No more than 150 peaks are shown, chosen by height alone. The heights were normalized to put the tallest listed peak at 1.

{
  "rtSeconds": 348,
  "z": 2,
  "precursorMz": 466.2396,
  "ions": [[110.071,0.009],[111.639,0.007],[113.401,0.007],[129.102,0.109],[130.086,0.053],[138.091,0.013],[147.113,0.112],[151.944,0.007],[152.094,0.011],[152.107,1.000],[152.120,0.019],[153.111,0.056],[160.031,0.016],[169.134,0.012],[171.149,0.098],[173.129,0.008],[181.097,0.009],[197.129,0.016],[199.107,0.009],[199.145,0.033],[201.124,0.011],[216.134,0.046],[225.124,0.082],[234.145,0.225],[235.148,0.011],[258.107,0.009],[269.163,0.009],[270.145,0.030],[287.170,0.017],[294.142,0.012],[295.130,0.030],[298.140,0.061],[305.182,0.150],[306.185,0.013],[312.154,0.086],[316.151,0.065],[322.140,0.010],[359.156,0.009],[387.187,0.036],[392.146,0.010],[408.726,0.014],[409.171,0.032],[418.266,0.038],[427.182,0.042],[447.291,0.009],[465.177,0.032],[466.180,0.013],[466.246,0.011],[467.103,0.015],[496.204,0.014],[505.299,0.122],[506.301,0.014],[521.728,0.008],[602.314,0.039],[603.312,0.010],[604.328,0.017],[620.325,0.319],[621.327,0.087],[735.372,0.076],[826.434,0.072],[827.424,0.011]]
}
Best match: DK[Crotonyl]DSLASK
ID confidence: almost certain
Could also be: none
PTMs: crotonylation on K2 | Theoretical neutral mass: 930.4658 Da | Bond coverage: 7 of 7 | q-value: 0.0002 | From protein: UDP-galactopyranose mutase (glf, P37747) | Location: 216-223 | Precursor neutral mass: 930.465 Da
What each peak is:
147.113 y1 +K
234.145 y2 +S
305.182 y3 +A
418.266 y4 +L
505.299 y5 +S
620.325 y6 +D
408.726 y7^2 +K[Crotonyl]
312.154 b2 +DK[Crotonyl]
427.182 b3 +D
129.102 y1-H2O
130.086 y1-NH3
216.134 y2-H2O
287.170 y3-H2O
201.124 y4-NH3^2
602.314 y6-H2O
294.142 b2-H2O
295.130 b2-NH3
409.171 b3-H2O
496.204 b4-H2O
298.140 int. DSL-H2O
316.151 int. DSL
387.187 int. DSLA
235.148 y2 iso1
306.185 y3 iso1
506.301 y5 iso1
603.312 y6-H2O iso1
621.327 y6 iso1

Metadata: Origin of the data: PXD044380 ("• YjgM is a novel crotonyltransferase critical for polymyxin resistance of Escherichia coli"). The origin of the sample is Escherichia coli. Experimental condition: material: whole-cell protein; genotype: wild type; extract: crotonyl-lysine peptide enrichment. The digesting enzyme was trypsin. These are HCD spectra acquired on Q Exactive.